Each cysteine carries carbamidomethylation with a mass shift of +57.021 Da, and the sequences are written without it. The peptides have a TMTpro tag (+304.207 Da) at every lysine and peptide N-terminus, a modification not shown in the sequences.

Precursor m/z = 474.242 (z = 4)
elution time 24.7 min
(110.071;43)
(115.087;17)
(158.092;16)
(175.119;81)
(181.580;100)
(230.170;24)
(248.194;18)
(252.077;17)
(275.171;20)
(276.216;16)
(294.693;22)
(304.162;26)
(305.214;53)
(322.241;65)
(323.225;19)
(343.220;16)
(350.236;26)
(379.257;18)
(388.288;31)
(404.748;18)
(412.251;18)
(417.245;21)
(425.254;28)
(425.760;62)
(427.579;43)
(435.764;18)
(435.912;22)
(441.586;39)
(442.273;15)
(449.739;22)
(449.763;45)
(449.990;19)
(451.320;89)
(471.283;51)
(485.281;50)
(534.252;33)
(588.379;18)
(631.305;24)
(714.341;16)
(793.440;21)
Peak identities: 175.119 [y1], 305.214 [whole tag], 485.281 [b7²⁺], 449.763 [b6²⁺], 110.071 [H immonium], 534.252 [y4], 304.162 [y2], 631.305 [y5], 449.739 [y8-H3PO4²⁺], 158.092 [y1-NH3], 714.341 [y6-H3PO4], 442.273 [b1]
Candidate sequences:
1) HRATGAALT(ph)PTEER (prob. 0.99)
Modifications: phosphorylation on T9; Formula: C70[13C]7H130N23[15N]2O28P; Calculated monoisotopic mass: 1892.9430 Da; Explained intensity: 33%; Neutral mass: 1892.939 Da; Residues whose order the peaks leave open: R2-A6, L8-T9, T11-E12

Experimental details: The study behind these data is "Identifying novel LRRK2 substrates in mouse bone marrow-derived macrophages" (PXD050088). Organism(s): Mus musculus. The sample: material: bone marrow-derived macrophages. Digestion enzyme: trypsin. The peptide ions were fragmented by HCD; the mass spectrometer was Orbitrap Eclipse.